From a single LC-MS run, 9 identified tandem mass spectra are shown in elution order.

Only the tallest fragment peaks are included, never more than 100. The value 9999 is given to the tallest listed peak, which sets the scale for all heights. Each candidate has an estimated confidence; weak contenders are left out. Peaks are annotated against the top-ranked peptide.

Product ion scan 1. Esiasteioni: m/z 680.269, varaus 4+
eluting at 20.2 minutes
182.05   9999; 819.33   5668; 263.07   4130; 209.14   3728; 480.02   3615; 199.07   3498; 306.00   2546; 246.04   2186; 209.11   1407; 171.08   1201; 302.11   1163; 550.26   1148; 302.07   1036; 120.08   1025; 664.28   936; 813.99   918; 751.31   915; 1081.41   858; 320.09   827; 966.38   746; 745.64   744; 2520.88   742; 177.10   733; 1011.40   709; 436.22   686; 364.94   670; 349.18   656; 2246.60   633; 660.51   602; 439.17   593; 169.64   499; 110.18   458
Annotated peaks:
* 349.18 = y3 +SSR
* 436.22 = y4 +S
* 550.26 = y5 +N
* 966.38 = y9
* 1081.41 = y10 +D
* 751.31 = y20(3+)
* 263.07 = b2 +DM(+15.99)
* 320.09 = b3 +G
* 819.33 = b14(2+)
* 199.07 = b2-CH4SO
* 120.08 = Imm-F
Proposed peptide: DM(+15.99)GFDDNNNNKNNKDGDDENSSSR
Match probability: 90%

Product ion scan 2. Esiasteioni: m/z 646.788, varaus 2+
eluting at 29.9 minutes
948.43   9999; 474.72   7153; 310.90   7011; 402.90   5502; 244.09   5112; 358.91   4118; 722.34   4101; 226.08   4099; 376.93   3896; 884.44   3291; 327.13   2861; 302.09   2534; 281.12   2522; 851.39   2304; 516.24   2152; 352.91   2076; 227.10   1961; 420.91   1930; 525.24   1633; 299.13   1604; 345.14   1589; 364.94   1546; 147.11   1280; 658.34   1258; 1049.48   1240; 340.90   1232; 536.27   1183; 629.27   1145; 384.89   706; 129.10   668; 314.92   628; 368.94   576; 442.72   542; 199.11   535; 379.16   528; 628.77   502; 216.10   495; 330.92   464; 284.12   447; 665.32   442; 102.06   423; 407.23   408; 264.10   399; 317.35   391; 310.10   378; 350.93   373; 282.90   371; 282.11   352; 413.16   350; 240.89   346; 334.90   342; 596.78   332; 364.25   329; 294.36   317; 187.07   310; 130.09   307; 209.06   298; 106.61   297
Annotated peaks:
* 147.11 = y1 +K
* 407.23 = y3 +M(+15.99)I
* 536.27 = y4 +E
* 665.32 = y5 +E
* 722.34 = y6 +G
* 851.39 = y7 +E
* 948.43 = y8 +P
* 474.72 = y8(2+)
* 1049.48 = y9 +T
* 525.24 = y9(2+)
* 244.09 = b2 +EN
* 345.14 = b3 +T
* 129.10 = y1-H2O
* 130.09 = y1-NH3
* 658.34 = y6-CH4SO
* 884.44 = y8-CH4SO
* 442.72 = y8-CH4SO(2+)
* 516.24 = y9-H2O(2+)
* 226.08 = b2-H2O
* 327.13 = b3-H2O
* 102.06 = a1
* 216.10 = a2
* 199.11 = int(TP)
* 227.10 = int(PE)
* 284.12 = int(PEG)
* 413.16 = int(PEGE)
Proposed peptide: ENTPEGEEM(+15.99)IK
Match probability: 99%

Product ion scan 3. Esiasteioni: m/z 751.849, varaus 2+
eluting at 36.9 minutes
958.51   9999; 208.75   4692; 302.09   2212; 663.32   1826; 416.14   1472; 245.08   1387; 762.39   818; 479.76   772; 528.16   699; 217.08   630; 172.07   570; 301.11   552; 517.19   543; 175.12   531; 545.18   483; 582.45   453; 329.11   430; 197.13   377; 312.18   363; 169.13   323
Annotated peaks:
* 175.12 = y1 +R
* 312.18 = y2 +H
* 663.32 = y5 +TSY
* 762.39 = y6 +V
* 958.51 = y8 +PV
* 479.76 = y8(2+)
* 245.08 = b2 +DE
* 416.14 = b4 +NG
* 545.18 = b5 +E
* 528.16 = b5-NH3
* 217.08 = a2
* 517.19 = a5
* 169.13 = int(PV-CO)
* 172.07 = int(NG)
* 197.13 = int(PV)
* 301.11 = int(ENG)
Proposed peptide: DENGEPVVTSYHR
Match probability: 99%

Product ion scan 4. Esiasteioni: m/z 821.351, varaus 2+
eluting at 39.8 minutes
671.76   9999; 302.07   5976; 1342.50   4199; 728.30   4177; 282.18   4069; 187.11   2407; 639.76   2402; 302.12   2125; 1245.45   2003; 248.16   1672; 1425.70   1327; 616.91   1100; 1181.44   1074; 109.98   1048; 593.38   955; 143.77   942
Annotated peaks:
* 248.16 = y2 +TK
* 1245.45 = y10
* 1342.50 = y11 +P
* 671.76 = y11(2+)
* 728.30 = y12(2+) +L
* 187.11 = b2 +VS
* 639.76 = y11-CH4SO(2+)
* 282.18 = b3-H2O
Proposed peptide: VSLPSQDEM(+15.99)M(+15.99)EDTK
Match probability: 90%

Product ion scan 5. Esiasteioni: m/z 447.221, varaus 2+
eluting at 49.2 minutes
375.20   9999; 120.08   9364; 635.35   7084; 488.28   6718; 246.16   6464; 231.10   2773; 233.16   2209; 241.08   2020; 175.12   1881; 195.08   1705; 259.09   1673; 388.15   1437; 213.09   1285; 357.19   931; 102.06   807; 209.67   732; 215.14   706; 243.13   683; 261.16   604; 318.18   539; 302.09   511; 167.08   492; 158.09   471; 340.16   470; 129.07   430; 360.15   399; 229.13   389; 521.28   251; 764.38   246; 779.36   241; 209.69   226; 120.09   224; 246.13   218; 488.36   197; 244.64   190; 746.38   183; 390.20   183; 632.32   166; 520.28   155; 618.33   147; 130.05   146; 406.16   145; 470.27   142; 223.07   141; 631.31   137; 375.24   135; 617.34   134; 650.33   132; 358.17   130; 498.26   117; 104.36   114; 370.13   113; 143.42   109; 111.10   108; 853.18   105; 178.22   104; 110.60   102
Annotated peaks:
* 175.12 = y1 +R
* 246.16 = y2 +A
* 375.20 = y3 +E
* 488.28 = y4 +L
* 244.64 = y4(2+)
* 635.35 = y5 +F
* 318.18 = y5(2+)
* 259.09 = b2 +EE
* 406.16 = b3 +F
* 158.09 = y1-NH3
* 229.13 = y2-NH3
* 357.19 = y3-H2O
* 358.17 = y3-NH3
* 470.27 = y4-H2O
* 617.34 = y5-H2O
* 618.33 = y5-NH3
* 746.38 = y6-H2O
* 241.08 = b2-H2O
* 388.15 = b3-H2O
* 102.06 = a1
* 231.10 = a2
* 215.14 = int(LE-CO)
* 233.16 = int(FL-CO)
* 243.13 = int(LE)
* 261.16 = int(FL)
* 390.20 = int(EFL)
* 120.08 = Imm-F
Proposed peptide: EEFLEAR
Match probability: 99%

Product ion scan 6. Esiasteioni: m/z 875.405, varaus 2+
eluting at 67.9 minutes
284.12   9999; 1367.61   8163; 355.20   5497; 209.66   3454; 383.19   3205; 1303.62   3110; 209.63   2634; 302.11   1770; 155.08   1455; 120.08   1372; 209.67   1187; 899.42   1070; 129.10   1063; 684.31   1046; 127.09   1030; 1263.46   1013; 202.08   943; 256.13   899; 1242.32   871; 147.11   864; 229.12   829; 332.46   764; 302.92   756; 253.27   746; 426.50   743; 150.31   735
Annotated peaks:
* 147.11 = y1 +K
* 899.42 = y7
* 1367.61 = y11
* 684.31 = y11(2+)
* 155.08 = b2 +GP
* 284.12 = b3 +E
* 383.19 = b4 +V
* 129.10 = y1-H2O
* 1303.62 = y11-CH4SO
* 127.09 = a2
* 256.13 = a3
* 355.20 = a4
* 229.12 = int(EV)
* 120.08 = Imm-F
Proposed peptide: GPEVPNEQLFETM(+15.99)DK
Match probability: 90%

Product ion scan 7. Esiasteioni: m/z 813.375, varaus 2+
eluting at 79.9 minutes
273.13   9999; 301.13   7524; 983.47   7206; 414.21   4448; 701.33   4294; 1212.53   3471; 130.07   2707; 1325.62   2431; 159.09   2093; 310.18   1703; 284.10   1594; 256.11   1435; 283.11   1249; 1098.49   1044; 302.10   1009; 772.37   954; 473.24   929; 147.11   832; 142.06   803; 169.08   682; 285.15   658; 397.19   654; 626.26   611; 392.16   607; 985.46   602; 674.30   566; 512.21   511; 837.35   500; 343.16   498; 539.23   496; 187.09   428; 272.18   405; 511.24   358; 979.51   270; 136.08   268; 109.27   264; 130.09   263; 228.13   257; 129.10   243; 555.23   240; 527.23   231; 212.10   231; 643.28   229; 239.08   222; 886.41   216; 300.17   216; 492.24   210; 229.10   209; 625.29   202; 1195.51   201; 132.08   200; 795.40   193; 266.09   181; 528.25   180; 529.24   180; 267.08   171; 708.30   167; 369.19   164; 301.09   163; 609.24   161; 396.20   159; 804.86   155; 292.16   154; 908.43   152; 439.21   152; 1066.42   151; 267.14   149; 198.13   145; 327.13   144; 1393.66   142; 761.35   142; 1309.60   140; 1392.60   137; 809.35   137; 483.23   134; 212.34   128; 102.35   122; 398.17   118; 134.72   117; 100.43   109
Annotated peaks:
* 147.11 = y1 +K
* 310.18 = y2 +Y
* 473.24 = y3 +Y
* 701.33 = y5 +PM
* 772.37 = y6 +A
* 886.41 = y7 +N
* 983.47 = y8 +P
* 492.24 = y8(2+)
* 1098.49 = y9 +D
* 1212.53 = y10 +N
* 1325.62 = y11 +L
* 301.13 = b2 +NW
* 414.21 = b3 +L
* 528.25 = b4 +N
* 643.28 = b5 +D
* 129.10 = y1-H2O
* 130.09 = y1-NH3
* 292.16 = y2-H2O
* 1195.51 = y10-NH3
* 284.10 = b2-NH3
* 396.20 = b3-H2O
* 397.19 = b3-NH3
* 626.26 = b5-NH3
* 837.35 = b7-NH3
* 273.13 = a2
* 804.86 = p-NH3(2+)
* 212.10 = int(PN)
* 228.13 = int(LN)
* 229.10 = int(PM)
* 272.18 = int(WL-CO)
* 300.17 = int(WL)
* 327.13 = int(YY)
* 343.16 = int(LND)
* 392.16 = int(PMY)
* 398.17 = int(DPNA)
* 529.24 = int(WLND)
* 555.23 = int(PMYY)
* 674.30 = int(PNAPMY)
* 136.08 = Imm-Y
* 159.09 = Imm-W
Proposed peptide: NWLNDPNAPMYYK
Match probability: 99%

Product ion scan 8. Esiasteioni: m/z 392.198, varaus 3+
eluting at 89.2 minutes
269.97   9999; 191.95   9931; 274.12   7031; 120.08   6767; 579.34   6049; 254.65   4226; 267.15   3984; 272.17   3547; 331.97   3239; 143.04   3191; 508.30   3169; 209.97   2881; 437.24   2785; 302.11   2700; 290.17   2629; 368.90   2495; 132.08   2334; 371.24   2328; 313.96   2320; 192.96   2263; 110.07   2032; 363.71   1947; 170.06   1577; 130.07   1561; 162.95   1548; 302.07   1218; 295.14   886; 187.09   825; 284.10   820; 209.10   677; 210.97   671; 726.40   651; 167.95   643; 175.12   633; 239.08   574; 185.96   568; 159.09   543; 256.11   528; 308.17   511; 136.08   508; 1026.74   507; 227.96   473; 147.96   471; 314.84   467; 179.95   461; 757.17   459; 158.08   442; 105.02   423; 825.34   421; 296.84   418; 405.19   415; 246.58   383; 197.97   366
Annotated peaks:
* 175.12 = y1 +R
* 272.17 = y2 +P
* 371.24 = y3 +V
* 508.30 = y4 +H
* 254.65 = y4(2+)
* 579.34 = y5 +A
* 290.17 = y5(2+)
* 726.40 = y6 +F
* 363.71 = y6(2+)
* 437.24 = y7(2+) +F
* 302.11 = b2 +DW
* 284.10 = b2-H2O
* 274.12 = a2
* 209.10 = int(AH)
* 267.15 = int(FF-CO)
* 295.14 = int(FF)
* 308.17 = int(AHV)
* 110.07 = Imm-H
* 120.08 = Imm-F
* 159.09 = Imm-W
Proposed peptide: DWFFAHVPR
Match probability: 99%

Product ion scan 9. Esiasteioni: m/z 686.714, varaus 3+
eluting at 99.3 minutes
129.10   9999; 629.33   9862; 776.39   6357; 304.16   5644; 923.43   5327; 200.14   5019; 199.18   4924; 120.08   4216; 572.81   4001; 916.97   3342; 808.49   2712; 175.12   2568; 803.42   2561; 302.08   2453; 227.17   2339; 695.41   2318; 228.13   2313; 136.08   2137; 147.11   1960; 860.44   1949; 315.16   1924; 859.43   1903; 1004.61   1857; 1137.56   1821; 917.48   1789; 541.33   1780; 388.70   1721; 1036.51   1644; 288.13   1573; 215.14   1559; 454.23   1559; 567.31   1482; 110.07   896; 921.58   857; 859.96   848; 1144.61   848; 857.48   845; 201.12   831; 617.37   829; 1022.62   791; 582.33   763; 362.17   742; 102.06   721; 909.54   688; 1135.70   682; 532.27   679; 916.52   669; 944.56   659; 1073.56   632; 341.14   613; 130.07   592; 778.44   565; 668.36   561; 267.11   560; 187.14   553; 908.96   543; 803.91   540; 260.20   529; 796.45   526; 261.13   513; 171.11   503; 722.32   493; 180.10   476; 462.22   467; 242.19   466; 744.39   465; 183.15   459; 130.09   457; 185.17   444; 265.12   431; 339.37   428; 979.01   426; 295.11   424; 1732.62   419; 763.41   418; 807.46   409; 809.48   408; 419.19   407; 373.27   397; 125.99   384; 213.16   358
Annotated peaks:
* 175.12 = y1 +R
* 304.16 = y2 +E
* 419.19 = y3 +D
* 532.27 = y4 +I
* 629.33 = y5 +P
* 315.16 = y5(2+)
* 776.39 = y6 +F
* 388.70 = y6(2+)
* 923.43 = y7 +M(+15.99)
* 462.22 = y7(2+)
* 1036.51 = y8 +L
* 1137.56 = y9 +T
* 803.91 = y14(2+)
* 227.17 = b2 +LL
* 695.41 = b7
* 808.49 = b8 +L
* 921.58 = b9 +I
* 1022.62 = b10 +T
* 1135.70 = b11 +L
* 859.43 = y7-CH4SO
* 1073.56 = y9-CH4SO
* 1004.61 = b10-H2O
* 199.18 = a2
* 187.14 = int(IT-CO)
* 215.14 = int(IT)
* 242.19 = int(LK)
* 261.13 = int(LM(+15.99))
* 341.14 = int(PGGE)
* 362.17 = int(TLM(+15.99))
* 454.23 = int(PGGEL)
* 567.31 = int(PGGELI)
* 102.06 = Imm-E
* 120.08 = Imm-F
Proposed peptide: LLKPGGELITLM(+15.99)FPIDER
Match probability: 99%

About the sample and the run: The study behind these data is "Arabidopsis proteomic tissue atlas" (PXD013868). The analysed material came from Arabidopsis thaliana. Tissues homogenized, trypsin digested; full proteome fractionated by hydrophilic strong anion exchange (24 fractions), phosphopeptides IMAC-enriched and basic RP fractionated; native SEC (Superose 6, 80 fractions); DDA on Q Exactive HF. The sample: strain: Columbia-0; genotype: wild type. Proteolysis was carried out with trypsin. Instrument and fragmentation method: Q Exactive HF, HCD.